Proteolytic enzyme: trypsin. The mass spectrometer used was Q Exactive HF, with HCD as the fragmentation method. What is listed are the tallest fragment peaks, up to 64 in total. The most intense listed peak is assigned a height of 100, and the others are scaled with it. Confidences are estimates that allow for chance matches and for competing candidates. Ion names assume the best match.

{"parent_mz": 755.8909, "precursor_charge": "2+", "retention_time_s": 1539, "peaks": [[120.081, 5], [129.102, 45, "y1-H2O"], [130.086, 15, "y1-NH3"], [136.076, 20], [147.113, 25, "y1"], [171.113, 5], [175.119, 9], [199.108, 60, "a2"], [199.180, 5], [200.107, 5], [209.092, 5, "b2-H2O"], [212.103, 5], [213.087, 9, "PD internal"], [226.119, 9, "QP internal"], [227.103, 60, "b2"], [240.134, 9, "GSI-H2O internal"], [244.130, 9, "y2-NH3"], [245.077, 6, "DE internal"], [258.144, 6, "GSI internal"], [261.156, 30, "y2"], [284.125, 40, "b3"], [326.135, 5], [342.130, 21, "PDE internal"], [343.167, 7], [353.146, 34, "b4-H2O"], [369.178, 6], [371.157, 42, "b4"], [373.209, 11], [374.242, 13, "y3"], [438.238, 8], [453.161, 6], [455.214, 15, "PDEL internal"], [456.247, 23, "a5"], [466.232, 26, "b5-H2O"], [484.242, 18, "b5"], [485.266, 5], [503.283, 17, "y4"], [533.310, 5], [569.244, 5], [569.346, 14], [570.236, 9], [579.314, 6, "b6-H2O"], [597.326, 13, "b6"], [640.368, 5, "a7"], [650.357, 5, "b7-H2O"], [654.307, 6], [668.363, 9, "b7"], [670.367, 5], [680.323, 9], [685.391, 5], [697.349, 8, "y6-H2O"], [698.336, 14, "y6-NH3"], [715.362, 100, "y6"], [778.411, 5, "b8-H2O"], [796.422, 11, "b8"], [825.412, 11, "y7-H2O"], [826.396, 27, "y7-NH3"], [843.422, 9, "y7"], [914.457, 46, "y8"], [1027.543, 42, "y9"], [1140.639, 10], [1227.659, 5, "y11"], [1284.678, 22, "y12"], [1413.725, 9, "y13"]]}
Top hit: PEGSILAQPDELNK
Assignment confidence: firm
Alternative assignments: none close
Modified residues: none; Calculated mass: 1509.7675 Da; Explained intensity: 84%; Bonds covered: 12 of 13; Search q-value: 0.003; Source protein: Cystathionine beta-synthase (CBS, A0A8V0Y6C9); Specificity: one end was not made by the enzyme; Residues whose order the peaks leave open: P9-D10